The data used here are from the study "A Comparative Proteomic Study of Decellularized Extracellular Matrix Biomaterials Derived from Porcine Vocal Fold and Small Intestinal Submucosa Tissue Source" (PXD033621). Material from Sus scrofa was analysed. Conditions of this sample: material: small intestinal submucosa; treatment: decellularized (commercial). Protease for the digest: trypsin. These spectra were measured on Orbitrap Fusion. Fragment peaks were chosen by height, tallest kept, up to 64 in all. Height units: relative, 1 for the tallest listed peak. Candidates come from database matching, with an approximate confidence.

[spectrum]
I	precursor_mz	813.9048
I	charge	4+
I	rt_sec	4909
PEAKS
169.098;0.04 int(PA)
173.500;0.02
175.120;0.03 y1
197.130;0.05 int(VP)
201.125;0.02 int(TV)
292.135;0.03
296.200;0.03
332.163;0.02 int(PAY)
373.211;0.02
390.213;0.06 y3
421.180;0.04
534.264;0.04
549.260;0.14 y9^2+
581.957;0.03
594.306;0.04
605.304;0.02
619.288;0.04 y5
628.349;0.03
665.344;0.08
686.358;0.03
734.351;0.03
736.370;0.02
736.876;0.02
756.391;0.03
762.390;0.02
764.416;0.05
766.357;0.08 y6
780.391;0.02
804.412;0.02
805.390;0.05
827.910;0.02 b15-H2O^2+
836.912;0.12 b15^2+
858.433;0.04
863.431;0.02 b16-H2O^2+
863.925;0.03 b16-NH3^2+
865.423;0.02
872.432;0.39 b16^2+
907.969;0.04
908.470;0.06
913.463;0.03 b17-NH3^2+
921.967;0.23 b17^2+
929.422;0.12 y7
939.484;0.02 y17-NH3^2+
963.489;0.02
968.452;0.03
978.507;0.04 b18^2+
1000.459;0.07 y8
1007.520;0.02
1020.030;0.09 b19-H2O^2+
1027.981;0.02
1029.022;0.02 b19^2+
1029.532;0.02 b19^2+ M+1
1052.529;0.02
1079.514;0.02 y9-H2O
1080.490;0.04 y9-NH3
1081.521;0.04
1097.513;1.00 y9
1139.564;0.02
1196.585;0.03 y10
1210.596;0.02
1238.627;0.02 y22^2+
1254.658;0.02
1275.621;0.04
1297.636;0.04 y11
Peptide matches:
- M[+15.9949]KETAEAFLGYTVTNAVITVPAYFNDSQR: good, 90%
Modifications: oxidation on M1
Monoisotopic mass: 3251.5809 Da
Intensity explained: 73%
Cleavages seen: 13 of 28